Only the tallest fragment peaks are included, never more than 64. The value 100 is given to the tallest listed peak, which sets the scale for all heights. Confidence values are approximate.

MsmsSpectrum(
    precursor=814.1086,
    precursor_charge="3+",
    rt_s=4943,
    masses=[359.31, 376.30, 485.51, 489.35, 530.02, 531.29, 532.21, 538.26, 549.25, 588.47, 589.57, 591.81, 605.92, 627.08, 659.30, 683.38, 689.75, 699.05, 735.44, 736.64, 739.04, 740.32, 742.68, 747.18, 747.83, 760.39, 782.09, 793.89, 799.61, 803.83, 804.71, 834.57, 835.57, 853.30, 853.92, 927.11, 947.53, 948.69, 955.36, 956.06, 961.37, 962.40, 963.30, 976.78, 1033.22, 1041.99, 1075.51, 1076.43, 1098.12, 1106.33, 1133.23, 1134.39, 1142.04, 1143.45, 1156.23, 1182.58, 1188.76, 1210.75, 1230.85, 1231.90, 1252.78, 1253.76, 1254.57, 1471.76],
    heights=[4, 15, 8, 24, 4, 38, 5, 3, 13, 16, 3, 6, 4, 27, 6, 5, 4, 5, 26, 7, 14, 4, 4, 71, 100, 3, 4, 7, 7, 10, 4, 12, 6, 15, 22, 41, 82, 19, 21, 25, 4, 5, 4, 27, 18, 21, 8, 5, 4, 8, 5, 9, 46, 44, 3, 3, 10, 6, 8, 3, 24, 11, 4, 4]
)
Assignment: not identified

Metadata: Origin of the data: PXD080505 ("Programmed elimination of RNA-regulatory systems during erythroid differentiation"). Species in the dataset: Homo sapiens and Mus musculus. The sample: material: sorted blood reticulocytes; method: TMT multiplexed, SPS-MS3 with FAIMS; fraction: BPRP fraction 05. Proteins were proteolysed with trypsin. The experiment used CID for fragmentation. Low-resolution MS/MS; allow 0.5 m/z on fragment masses.